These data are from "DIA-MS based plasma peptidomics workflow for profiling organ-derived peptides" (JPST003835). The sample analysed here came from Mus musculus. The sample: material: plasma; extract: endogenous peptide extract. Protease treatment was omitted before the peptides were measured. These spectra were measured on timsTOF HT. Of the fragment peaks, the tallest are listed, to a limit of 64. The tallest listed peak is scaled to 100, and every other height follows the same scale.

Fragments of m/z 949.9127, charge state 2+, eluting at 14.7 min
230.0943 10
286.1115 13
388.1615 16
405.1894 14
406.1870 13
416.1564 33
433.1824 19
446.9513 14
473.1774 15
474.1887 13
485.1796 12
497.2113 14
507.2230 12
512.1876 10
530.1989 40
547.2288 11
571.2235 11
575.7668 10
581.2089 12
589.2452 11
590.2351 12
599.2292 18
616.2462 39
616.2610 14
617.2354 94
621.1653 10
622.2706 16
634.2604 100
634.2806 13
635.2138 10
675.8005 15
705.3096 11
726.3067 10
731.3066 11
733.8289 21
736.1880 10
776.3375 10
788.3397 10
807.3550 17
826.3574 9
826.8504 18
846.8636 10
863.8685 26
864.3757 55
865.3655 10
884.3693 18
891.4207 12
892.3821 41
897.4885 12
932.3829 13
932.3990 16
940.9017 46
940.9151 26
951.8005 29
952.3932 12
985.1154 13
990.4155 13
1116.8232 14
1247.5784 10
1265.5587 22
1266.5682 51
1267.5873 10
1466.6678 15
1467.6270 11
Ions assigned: y6 = 507.22; y11 = 891.42; y15 = 1265.56; y17 2+ +GS = 705.31; y18 +G = 1466.67; y18 2+ = 733.83; y19 2+ +F = 807.36; y20 2+ +N = 864.38; b4 = 286.11; b5 +F = 433.18; b7 +GG = 547.23; b8 +S = 634.26; b9 +P = 731.31; b10 +G = 788.34; b21 2+ = 863.87; b22 2+ +G = 892.38; y21-NH3 2+ = 884.37; b5-NH3 = 416.16; b6-NH3 = 473.18; b7-NH3 = 530.20; b8-H2O = 616.25; b8-NH3 = 617.24; b12-H2O = 990.42; b20-H2O 2+ = 826.36; b20-NH3 2+ = 826.85; a5 = 405.19; parent-H2O 2+ = 940.90
Proposed sequence: GGGNFGGSPGYGGGRGGYGGGGP
Chance of being right: 0.99
Alternatives: -
Formula: C80H111N27O28 | Explained intensity: 59% | Backbone bonds with an ion: 12 of 22 | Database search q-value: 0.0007 | Protein's organism: Mus musculus | Neutral mass: 1897.811 Da | Order not fixed by the main ion series: Y11-G12, G13-G17, Y18-G21